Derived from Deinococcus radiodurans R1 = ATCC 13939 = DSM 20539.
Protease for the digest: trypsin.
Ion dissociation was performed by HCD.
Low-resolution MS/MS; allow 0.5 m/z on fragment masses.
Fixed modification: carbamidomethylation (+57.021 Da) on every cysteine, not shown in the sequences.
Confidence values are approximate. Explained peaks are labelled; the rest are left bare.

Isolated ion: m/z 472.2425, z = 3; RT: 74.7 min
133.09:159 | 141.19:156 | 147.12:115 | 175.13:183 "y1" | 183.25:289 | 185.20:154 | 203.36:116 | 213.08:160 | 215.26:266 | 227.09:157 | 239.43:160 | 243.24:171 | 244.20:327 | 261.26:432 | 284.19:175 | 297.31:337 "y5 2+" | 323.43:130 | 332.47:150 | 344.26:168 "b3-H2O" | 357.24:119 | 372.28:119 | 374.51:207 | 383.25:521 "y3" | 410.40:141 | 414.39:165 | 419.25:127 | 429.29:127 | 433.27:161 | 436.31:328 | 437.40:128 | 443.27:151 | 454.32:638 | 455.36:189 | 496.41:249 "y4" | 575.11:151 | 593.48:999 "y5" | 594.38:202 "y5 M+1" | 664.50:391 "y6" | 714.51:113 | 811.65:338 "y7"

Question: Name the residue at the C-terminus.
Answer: Arginine (R)

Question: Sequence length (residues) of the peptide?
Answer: It has 12 residues.

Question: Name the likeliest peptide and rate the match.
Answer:
* ETMEIFAPLAHR: almost certain